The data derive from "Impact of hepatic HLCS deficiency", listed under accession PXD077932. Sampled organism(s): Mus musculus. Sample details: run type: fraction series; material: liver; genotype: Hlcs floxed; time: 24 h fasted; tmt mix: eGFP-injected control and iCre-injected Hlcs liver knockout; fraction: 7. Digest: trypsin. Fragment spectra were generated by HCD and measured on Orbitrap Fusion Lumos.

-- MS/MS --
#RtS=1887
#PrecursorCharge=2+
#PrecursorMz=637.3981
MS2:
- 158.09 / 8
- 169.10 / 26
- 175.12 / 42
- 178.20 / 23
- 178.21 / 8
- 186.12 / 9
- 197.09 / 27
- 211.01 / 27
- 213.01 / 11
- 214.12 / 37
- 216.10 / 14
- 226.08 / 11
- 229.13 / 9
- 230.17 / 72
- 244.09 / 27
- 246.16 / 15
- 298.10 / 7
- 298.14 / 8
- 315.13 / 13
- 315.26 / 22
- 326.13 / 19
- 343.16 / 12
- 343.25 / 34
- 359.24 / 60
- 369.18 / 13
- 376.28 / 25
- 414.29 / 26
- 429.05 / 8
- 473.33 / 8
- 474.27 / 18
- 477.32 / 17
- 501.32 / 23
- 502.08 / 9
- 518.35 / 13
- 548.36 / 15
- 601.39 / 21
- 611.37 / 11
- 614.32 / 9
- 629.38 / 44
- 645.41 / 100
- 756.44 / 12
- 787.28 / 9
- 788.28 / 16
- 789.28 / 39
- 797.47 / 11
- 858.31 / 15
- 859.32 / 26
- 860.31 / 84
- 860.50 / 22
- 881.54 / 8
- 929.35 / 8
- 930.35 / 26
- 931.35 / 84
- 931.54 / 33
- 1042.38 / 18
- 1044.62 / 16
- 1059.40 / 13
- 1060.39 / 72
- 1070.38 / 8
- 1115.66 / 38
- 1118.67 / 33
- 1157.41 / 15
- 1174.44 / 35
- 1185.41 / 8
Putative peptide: (tmt)-LASQPATK(tmt), confident
Mods: a TMT 6/10/11-plex tag on the N-terminus and a TMT 6/10/11-plex tag on K8
Elemental formula: C51[13C]8H102N12[15N]2O16
Theoretical neutral mass: 1272.7807 Da
Bonds covered: 7 of 7
Protein's organism: Mus musculus
Precursor neutral mass: 1272.782 Da
Termini: one end was not made by the enzyme
Annotated peaks: tag ion 230.17 | a1+ 315.26 | b1+ 343.25 | y1+ 376.28 | b2+ 414.29 | a3+ 473.33 | y2+ 477.32 | b3+ 501.32 | y3+ 548.36 | a4+ 601.39 | b4-H2O+ 611.37 | b4+ 629.38 | y4+ 645.41 | y5-NH3+ 756.44 | b6+ 797.47 | y6+ 860.50 | y7+ 931.54